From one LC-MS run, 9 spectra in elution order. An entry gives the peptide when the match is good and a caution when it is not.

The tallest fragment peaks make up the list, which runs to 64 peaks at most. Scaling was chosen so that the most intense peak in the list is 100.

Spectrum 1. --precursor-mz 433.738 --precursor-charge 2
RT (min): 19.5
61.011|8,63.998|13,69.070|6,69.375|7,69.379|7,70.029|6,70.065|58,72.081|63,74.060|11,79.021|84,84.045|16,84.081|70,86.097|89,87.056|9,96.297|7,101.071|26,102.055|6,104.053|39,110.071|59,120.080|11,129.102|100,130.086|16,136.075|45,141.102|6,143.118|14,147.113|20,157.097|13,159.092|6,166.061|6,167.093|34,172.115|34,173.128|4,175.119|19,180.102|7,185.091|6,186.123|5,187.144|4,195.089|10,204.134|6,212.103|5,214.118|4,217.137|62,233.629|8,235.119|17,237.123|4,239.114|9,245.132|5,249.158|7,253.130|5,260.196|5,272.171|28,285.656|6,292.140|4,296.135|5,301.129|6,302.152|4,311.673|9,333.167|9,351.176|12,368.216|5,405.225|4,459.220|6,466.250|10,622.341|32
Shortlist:
- MIGVH[Carbamidomethyl]PR | 75%
Measured neutral mass: 865.461 Da
What each peak is:
m/z 86.097: L/I immonium
m/z 72.081: V immonium
m/z 217.137: a2
m/z 110.071: H immonium
m/z 70.065: P immonium
m/z 104.053: M immonium
m/z 622.341: y5
m/z 272.171: y2
m/z 175.119: y1
m/z 351.176: internal GVH[Carbamidomethyl]
m/z 466.250: y3
m/z 311.673: y5^2+
m/z 245.132: b2
m/z 368.216: y6^2+
m/z 302.152: b3

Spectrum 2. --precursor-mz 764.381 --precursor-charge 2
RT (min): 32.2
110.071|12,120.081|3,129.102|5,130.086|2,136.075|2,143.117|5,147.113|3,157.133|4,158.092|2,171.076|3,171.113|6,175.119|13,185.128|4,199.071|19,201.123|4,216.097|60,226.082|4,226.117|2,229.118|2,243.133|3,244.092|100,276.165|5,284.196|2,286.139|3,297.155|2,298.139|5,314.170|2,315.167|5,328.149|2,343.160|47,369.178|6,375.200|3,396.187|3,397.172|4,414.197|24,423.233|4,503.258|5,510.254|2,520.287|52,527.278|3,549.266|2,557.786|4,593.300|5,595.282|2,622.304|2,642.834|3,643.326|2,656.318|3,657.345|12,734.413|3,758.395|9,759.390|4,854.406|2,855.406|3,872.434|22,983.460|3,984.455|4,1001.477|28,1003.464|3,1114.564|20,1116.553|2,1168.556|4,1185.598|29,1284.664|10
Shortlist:
- [Carbamidomethyl]-GEVALENTHPFTR | 60%
- GE[Carbamidomethyl]VALENTHPFTR | 10%
Measured neutral mass: 1526.747 Da
What each peak is (top candidate):
m/z 244.092: b2
m/z 216.097: a2
m/z 520.287: y4
m/z 343.160: b3
m/z 1185.598: y10
m/z 1001.477: y8
m/z 414.197: b4
m/z 872.434: y7
m/z 1114.564: y9
m/z 175.119: y1
m/z 110.071: H immonium
m/z 657.345: y5
m/z 1284.664: y11
m/z 758.395: y6
m/z 171.113: internal VA
m/z 503.258: y4-NH3
m/z 593.300: y10^2+
m/z 276.165: y2
m/z 315.167: a3
m/z 143.117: internal VA-CO
m/z 185.128: internal AL
m/z 984.455: y8-NH3
m/z 557.786: y9^2+
m/z 157.133: internal AL-CO
m/z 201.123: internal EV-CO
m/z 226.082: b2-H2O
m/z 423.233: y3
m/z 983.460: y8-H2O
m/z 396.187: b4-H2O
m/z 855.406: y7-NH3
m/z 527.278: b5
m/z 642.834: y11^2+
m/z 656.318: b6
m/z 243.133: internal LE
m/z 120.081: F immonium
m/z 314.170: internal ALE
m/z 158.092: y1-NH3
m/z 229.118: internal EV
m/z 549.266: y9-NH3^2+
m/z 284.196: internal VAL

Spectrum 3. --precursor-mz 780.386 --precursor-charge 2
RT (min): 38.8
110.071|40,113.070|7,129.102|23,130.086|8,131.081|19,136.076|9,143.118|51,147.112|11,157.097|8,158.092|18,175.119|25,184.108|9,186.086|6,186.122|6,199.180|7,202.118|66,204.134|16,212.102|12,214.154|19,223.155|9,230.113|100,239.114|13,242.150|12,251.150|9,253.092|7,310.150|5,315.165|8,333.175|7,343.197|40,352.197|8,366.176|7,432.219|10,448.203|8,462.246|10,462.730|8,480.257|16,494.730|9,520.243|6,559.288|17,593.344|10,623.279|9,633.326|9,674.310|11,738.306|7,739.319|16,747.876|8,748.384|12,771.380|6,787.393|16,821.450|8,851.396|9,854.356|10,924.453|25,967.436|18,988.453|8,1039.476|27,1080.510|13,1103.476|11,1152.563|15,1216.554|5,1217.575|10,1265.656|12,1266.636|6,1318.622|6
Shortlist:
- [Carbamidomethyl]-IATHILDYQDEGK | 75%
Measured neutral mass: 1558.757 Da
What each peak is:
m/z 143.118: a1
m/z 343.197: b3
m/z 110.071: H immonium
m/z 129.102: y1-H2O
m/z 214.154: a2
m/z 967.436: y8
m/z 204.134: y2
m/z 739.319: y6
m/z 480.257: b4
m/z 1080.510: y9
m/z 242.150: b2
m/z 147.112: y1
m/z 593.344: b5
m/z 462.246: b4-H2O
m/z 854.356: y7
m/z 1217.575: y10
m/z 136.076: Y immonium
m/z 352.197: internal THI
m/z 130.086: y1-NH3
m/z 315.165: y3-H2O
m/z 448.203: y4
m/z 821.450: b7
m/z 333.175: y3
m/z 186.122: y2-H2O
m/z 520.243: internal LDYQ
m/z 1318.622: y11
m/z 771.380: p-H2O^2+
m/z 310.150: internal ATH

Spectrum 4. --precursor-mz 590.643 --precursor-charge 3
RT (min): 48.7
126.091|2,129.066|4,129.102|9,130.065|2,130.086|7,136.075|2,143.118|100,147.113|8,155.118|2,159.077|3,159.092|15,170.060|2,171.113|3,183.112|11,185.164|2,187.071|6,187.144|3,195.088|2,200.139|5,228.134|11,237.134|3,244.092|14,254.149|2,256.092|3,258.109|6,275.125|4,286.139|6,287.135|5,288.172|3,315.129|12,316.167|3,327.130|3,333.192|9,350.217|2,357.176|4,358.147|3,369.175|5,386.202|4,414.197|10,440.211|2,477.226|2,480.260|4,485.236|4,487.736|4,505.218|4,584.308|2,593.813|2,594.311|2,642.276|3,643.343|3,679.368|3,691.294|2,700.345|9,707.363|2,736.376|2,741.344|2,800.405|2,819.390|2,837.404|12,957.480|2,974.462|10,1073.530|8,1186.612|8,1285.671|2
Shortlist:
- [Carbamidomethyl]-LGADAVIVHHGYFWK | 85%
Calculated mass: 1768.9049 Da | Measured neutral mass: 1768.907 Da
What each peak is:
m/z 143.118: a1
m/z 159.092: W immonium
m/z 244.092: internal GAD
m/z 837.404: y6
m/z 315.129: internal GADA
m/z 228.134: b2
m/z 414.197: b4
m/z 974.462: y7
m/z 333.192: y2
m/z 700.345: y5
m/z 129.102: y1-H2O
m/z 147.113: y1
m/z 1186.612: y9
m/z 1073.530: y8
m/z 130.086: y1-NH3
m/z 258.109: internal ADA
m/z 286.139: internal DAV
m/z 187.071: internal AD
m/z 200.139: a2
m/z 480.260: y3
m/z 129.066: internal GA
m/z 487.736: y7^2+
m/z 275.125: internal HH
m/z 386.202: a4
m/z 505.218: internal HGYF
m/z 357.176: internal ADAV
m/z 485.236: b5
m/z 358.147: internal HGY
m/z 159.077: internal AD-CO
m/z 643.343: y10^2+
m/z 171.113: b1
m/z 316.167: y2-NH3
m/z 237.134: internal VH
m/z 594.311: y9^2+ isotope
m/z 800.405: y14^2+
m/z 136.075: Y immonium
m/z 350.217: internal IVH
m/z 195.088: internal HG
m/z 593.813: y9^2+
m/z 736.376: y12^2+
m/z 1285.671: y10
m/z 584.308: b6

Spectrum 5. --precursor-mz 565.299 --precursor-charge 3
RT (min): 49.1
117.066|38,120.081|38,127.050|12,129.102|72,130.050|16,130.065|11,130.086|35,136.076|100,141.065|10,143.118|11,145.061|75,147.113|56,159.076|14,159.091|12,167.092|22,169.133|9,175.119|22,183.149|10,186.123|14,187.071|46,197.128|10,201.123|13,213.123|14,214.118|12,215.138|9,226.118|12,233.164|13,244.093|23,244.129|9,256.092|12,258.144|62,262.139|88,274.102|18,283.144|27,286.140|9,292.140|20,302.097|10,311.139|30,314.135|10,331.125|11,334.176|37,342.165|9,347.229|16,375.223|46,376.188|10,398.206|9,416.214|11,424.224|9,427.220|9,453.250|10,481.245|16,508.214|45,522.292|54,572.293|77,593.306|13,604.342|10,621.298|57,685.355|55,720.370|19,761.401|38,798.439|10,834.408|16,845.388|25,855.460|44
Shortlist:
- H[Carbamidomethyl]PSEIVNVGDEITVK | 45%
- [Carbamidomethyl]-HPSEIVNVGDEITVK | 25%
Measured neutral mass: 1692.875 Da
What each peak is (top candidate):
m/z 129.102: y1-H2O
m/z 621.298: b5
m/z 147.113: y1
m/z 508.214: b4
m/z 761.401: y7
m/z 130.086: y1-NH3
m/z 167.092: a1
m/z 292.140: b2
m/z 720.370: b6
m/z 834.408: b7
m/z 347.229: y3
m/z 593.306: a5

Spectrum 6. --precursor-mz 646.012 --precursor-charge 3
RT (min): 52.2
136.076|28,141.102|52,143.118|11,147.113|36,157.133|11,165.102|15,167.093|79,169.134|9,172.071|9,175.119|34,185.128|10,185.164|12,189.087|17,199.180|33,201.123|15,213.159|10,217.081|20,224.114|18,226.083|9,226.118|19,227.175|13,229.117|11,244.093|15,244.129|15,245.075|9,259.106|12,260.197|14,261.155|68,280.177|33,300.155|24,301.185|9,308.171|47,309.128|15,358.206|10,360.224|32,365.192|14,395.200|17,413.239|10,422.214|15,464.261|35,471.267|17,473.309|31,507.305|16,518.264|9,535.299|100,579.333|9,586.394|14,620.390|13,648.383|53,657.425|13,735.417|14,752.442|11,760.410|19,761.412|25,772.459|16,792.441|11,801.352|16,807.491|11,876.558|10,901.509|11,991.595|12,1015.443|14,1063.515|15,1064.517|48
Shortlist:
- [Carbamidomethyl]-HIGVAISGNEEDALLVNK | 60%
- H[Carbamidomethyl]IGVAISGNEEDALLVNK | 15%
Measured neutral mass: 1935.014 Da
What each peak is (top candidate):
m/z 535.299: b5
m/z 167.093: a1
m/z 261.155: y2
m/z 648.383: b6
m/z 308.171: b2
m/z 147.113: y1
m/z 464.261: b4
m/z 199.180: internal LL-CO
m/z 280.177: a2
m/z 360.224: y3
m/z 473.309: y4
m/z 300.155: internal DAL
m/z 217.081: internal ED-CO
m/z 772.459: y7
m/z 507.305: a5
m/z 244.129: y2-NH3
m/z 201.123: internal IS
m/z 244.093: internal NE
m/z 735.417: b7
m/z 586.394: y5
m/z 365.192: b3
m/z 620.390: a6
m/z 227.175: internal LL
m/z 657.425: y6
m/z 185.164: internal LV-CO
m/z 157.133: internal AI-CO
m/z 792.441: b8
m/z 413.239: internal DALL
m/z 185.128: internal AI
m/z 213.159: internal LV
m/z 226.083: internal NE-H2O
m/z 245.075: internal ED
m/z 518.264: b10^2+
m/z 172.071: internal GN

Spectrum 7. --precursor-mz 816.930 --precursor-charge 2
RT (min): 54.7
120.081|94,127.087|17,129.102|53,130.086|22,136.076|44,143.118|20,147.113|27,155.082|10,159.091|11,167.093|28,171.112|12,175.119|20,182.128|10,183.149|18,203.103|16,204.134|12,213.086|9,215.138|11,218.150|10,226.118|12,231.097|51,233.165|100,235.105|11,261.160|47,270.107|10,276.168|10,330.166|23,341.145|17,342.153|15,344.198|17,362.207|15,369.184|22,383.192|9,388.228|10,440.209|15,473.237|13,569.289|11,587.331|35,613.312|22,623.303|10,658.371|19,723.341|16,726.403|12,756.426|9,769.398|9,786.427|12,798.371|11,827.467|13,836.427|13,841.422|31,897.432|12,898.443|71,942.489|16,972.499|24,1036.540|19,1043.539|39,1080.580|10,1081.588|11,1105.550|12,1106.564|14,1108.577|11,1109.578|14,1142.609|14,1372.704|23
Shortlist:
- FITEVAWQAH[Carbamidomethyl]FVK | 70%
Measured neutral mass: 1631.845 Da
What each peak is:
m/z 233.165: a2
m/z 120.081: F immonium
m/z 129.102: y1-H2O
m/z 261.160: b2
m/z 1043.539: y8
m/z 587.331: y4
m/z 147.113: y1
m/z 972.499: y7
m/z 330.166: internal TEV
m/z 1372.704: y11
m/z 130.086: y1-NH3
m/z 658.371: y5
m/z 344.198: b3-H2O
m/z 362.207: b3
m/z 1142.609: y9
m/z 473.237: b4-H2O
m/z 786.427: y6
m/z 159.091: W immonium
m/z 769.398: y6-NH3

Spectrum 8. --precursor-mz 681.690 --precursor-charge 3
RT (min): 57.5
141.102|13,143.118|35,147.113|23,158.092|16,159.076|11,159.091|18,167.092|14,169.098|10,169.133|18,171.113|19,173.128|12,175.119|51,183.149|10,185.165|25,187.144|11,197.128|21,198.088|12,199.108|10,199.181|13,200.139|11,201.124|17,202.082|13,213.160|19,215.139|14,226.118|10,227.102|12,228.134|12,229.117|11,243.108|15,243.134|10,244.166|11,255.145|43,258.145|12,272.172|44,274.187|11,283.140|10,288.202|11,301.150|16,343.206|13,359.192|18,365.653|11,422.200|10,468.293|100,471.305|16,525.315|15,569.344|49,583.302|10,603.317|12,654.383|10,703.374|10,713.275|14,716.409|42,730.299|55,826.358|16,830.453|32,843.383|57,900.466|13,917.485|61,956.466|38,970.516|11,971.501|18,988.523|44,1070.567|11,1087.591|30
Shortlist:
- [Carbamidomethyl]-DKEGNEIIVASNFTPVPR | 70%
Measured neutral mass: 2042.048 Da
What each peak is:
m/z 468.293: y4
m/z 917.485: y8
m/z 843.383: b7
m/z 730.299: b6
m/z 175.119: y1
m/z 569.344: y5
m/z 988.523: y9
m/z 272.172: y2
m/z 255.145: y2-NH3
m/z 716.409: y6
m/z 956.466: b8
m/z 143.118: internal VA-CO
m/z 830.453: y7
m/z 1087.591: y10
m/z 185.165: internal IV-CO
m/z 197.128: internal PV
m/z 213.160: internal IV
m/z 171.113: internal VA
m/z 169.133: internal PV-CO
m/z 971.501: y9-NH3
m/z 158.092: y1-NH3
m/z 301.150: b2
m/z 826.358: b7-NH3
m/z 713.275: b6-NH3
m/z 215.139: internal EI-CO
m/z 900.466: y8-NH3
m/z 202.082: internal SN
m/z 258.145: internal KE
m/z 365.653: b6^2+
m/z 970.516: y9-H2O
m/z 1070.567: y10-NH3
m/z 159.076: internal AS
m/z 199.108: internal TP
m/z 422.200: b7^2+
m/z 283.140: b2-H2O
m/z 243.134: internal EI

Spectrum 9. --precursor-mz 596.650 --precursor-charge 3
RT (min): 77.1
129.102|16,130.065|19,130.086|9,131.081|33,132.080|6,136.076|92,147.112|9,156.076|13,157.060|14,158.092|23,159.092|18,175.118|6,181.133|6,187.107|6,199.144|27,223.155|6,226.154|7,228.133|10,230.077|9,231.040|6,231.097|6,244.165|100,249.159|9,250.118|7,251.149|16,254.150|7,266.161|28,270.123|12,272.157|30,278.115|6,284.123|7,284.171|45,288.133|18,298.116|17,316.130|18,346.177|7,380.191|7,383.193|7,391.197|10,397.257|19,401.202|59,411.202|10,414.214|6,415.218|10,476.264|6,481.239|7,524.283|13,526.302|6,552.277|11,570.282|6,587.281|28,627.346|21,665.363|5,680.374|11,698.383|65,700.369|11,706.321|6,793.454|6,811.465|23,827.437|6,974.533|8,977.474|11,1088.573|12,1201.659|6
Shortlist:
- [Carbamidomethyl]-TIEWLNYIATELHK | 70%
Measured neutral mass: 1786.928 Da
What each peak is:
m/z 244.165: a2
m/z 136.076: Y immonium
m/z 698.383: y6
m/z 401.202: b3
m/z 284.171: y2
m/z 131.081: a1
m/z 272.157: b2
m/z 266.161: y2-H2O
m/z 587.281: b4
m/z 811.465: y7
m/z 627.346: y5
m/z 397.257: y3
m/z 316.130: internal EW
m/z 288.133: internal EW-CO
m/z 159.092: W immonium
m/z 298.116: internal EW-H2O
m/z 129.102: y1-H2O
m/z 251.149: internal LH
m/z 1088.573: y9
m/z 680.374: y6-H2O
m/z 977.474: b7
m/z 700.369: b5
m/z 415.218: internal IATE
m/z 228.133: internal LN
m/z 391.197: internal LNY
m/z 130.086: y1-NH3
m/z 147.112: y1
m/z 974.533: y8
m/z 254.150: b2-H2O
m/z 380.191: internal ELH
m/z 383.193: b3-H2O
m/z 481.239: internal TELH
m/z 250.118: internal NY-CO
m/z 1201.659: y10
m/z 526.302: y4
m/z 278.115: internal NY
m/z 223.155: internal LH-CO
m/z 231.097: internal TE
m/z 793.454: y7-H2O
m/z 414.214: internal WLN

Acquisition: This one is from Escherichia coli. Digested with trypsin. The instrument was Q Exactive, and the fragmentation method was HCD.